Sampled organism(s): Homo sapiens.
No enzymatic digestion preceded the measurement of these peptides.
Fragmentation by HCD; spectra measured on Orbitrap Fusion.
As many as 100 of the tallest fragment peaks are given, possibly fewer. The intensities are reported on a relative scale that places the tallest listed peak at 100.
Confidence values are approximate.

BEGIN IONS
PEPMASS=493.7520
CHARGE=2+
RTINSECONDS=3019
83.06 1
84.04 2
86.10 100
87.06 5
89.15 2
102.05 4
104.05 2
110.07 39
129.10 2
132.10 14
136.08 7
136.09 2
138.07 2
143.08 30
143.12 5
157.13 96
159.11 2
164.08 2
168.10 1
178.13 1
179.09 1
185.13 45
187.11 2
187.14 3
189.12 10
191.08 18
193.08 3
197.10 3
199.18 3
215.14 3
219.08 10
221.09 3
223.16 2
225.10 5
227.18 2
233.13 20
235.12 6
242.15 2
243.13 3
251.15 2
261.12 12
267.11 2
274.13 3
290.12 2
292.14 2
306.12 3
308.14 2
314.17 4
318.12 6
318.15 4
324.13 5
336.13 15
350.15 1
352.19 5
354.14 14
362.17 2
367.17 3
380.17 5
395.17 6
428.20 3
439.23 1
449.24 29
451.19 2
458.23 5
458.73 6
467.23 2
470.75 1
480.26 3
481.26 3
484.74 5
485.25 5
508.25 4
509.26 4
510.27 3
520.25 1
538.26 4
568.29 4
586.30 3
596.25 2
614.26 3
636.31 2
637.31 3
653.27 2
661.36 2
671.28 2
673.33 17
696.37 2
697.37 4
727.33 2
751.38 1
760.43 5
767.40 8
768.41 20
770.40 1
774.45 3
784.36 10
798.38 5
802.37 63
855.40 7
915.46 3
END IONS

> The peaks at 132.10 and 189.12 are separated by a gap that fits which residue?
Delta = 57.02; match: glycine (G) (residue mass 57.02).

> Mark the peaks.
- y1 +L, 132.10
- y2 +G, 189.12
- y3 +Y, 352.19
- y4 +P, 449.24
- y5 +H, 586.30
- y6 +S, 673.33
- y7 +E, 802.37
- y8 +L, 915.46
- y8^2, 458.23
- b2 +AL, 185.13
- b3 +E, 314.17
- b5 +SH, 538.26
- b7 +PY, 798.38
- b8 +G, 855.40
- b8^2, 428.20
- y7-18, 784.36
- b5-18, 520.25
- a2, 157.13
- a5, 510.27
- precursor-18^2, 484.74
- int. SH-28, 197.10
- int. LE-28, 215.14
- int. YG, 221.09
- int. SH, 225.10
- int. PY-28, 233.13
- int. HP, 235.12
- int. LE, 243.13
- int. PY, 261.12
- int. PYG, 318.15
- int. ESH-18, 336.13
- int. ESH, 354.14
- int. ESHP, 451.19
- int. LESH, 467.23
- E-18 immonium, 84.04
- L/I immonium, 86.10
- E immonium, 102.05
- H immonium, 110.07
- Y immonium, 136.08
- precursor-18^2 iso1, 485.25

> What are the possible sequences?
- ALESHPYGL (prob. 99%)

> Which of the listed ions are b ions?
b2, b3, b5, b7 and b8.

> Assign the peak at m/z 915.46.
That's y8 at m/z 915.46, in other words the last 8 residues (LESHPYGL), charge 1+.

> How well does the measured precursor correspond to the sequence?
Since the calculated m/z is 493.7507, the error works out to +2.6 ppm.

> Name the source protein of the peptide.
Nuclear receptor subfamily 4 group A member 3 (NR4A3, Q92570), residues 237 to 245.